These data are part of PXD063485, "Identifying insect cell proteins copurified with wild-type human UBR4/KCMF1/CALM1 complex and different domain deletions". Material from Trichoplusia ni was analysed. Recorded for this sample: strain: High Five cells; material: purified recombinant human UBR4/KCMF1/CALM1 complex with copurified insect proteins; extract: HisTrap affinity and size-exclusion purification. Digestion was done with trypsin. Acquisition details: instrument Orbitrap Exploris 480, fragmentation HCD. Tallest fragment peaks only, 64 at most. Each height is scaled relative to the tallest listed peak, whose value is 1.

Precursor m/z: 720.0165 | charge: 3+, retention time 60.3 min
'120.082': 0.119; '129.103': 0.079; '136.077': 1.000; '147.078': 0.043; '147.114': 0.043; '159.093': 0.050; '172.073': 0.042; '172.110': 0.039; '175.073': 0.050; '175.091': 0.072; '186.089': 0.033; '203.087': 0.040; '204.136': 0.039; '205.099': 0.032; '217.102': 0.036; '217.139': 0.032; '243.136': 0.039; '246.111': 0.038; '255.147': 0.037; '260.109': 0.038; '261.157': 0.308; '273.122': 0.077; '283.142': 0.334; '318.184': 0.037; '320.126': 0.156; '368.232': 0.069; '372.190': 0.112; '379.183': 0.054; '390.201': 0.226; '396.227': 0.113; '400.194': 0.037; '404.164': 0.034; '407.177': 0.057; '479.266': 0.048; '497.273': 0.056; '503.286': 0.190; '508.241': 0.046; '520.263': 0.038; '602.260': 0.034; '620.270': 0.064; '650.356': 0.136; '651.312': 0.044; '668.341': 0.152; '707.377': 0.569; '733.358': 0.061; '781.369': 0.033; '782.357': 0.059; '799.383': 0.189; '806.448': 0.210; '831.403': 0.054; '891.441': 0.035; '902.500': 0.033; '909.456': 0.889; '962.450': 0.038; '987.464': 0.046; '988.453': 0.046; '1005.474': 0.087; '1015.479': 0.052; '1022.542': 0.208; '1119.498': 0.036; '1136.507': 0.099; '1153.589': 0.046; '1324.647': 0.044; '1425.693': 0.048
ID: SSYPGQITGNMICVGFLEGGK
Conf.: 0.99
Mods: none | Formula: C94H148N24O30S2 | Calculated monoisotopic mass: 2157.0235 Da | Precursor error: +1.9 ppm | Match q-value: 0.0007 | From protein: Trypsin (P00761) | Position in protein: 158-178 | Taxon: Sus scrofa | Precursor neutral mass: 2157.028 Da
Ion assignments: 120.08 (imm(F)) | 129.10 (y1-H2O) | 136.08 (imm(Y)) | 147.08 (a2) | 147.11 (y1) | 172.07 (int(GN)) | 175.07 (b2) | 175.09 (int(CV-CO)) | 186.09 (int(GQ)) | 203.09 (int(CV)) | 204.14 (y2) | 205.10 (int(GF)) | 217.10 (int(IC)) | 243.14 (int(LE)) | 260.11 (int(CVG)) | 261.16 (y3) | 273.12 (int(TGN)) | 283.14 (int(PGQ)) | 318.18 (int(GFL)) | 320.13 (b3-H2O) | 372.19 (y4-H2O) | 390.20 (y4) | 396.23 (int(PGQI)) | 404.16 (int(TGNM)) | 407.18 (int(CVGF)) | 497.27 (int(PGQIT)) | 503.29 (y5) | 602.26 (b6-H2O) | 620.27 (b6) | 650.36 (y6) | 707.38 (y7) | 733.36 (b7) | 806.45 (y8) | 891.44 (y9-H2O) | 909.46 (y9) | 987.46 (b10-H2O) | 988.45 (b10-NH3) | 1005.47 (b10) | 1022.54 (y10) | 1136.51 (b11) | 1153.59 (y11) | 1324.65 (y13) | 1425.69 (y14)